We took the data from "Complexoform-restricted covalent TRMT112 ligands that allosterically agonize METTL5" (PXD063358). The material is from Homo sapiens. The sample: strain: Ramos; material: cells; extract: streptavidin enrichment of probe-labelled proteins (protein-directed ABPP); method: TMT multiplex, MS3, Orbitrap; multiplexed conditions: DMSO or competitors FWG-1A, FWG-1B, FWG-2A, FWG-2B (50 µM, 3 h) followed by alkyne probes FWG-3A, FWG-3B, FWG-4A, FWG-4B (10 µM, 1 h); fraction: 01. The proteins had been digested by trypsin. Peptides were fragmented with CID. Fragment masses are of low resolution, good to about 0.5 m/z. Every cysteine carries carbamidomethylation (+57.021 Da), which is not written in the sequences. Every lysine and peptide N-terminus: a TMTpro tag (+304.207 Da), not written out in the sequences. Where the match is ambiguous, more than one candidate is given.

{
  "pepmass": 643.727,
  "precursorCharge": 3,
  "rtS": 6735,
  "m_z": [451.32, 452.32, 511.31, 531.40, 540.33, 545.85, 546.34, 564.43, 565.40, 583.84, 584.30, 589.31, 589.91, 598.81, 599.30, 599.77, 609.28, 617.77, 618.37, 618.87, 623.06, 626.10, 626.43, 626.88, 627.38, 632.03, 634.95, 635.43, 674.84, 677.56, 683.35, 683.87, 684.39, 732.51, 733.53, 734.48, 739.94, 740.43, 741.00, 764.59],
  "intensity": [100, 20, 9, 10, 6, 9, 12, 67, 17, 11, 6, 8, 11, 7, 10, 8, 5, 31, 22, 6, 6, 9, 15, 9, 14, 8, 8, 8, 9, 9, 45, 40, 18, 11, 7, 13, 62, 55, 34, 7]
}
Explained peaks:
* 451.32 = y1+ +K
* 564.43 = y2+ +I
* 677.56 = y3+ +L
* 734.48 = y4+ +G
* 635.43 = y9++
* 511.31 = b7++
* 683.35 = b11++
* 739.94 = b12++ +I
* 589.31 = b9-H2O++
* 452.32 = y1+ M+1
* 565.40 = y2+ M+1
Call: GANIFLTSSGLIK
Match probability: 0.90
Modifications: only the fixed ones | Chemical formula: C76[13C]14H151N17[15N]4O24 | Calculated monoisotopic mass: 1928.1592 Da | Matched intensity: 47% | Backbone bonds with an ion: 6 of 12 | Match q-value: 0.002 | Protein match: Mitogen-activated protein kinase kinase kinase 4 (MAP3K4, Q9Y6R4) | Protein's organism: Homo sapiens | Observed mass: 1928.159 Da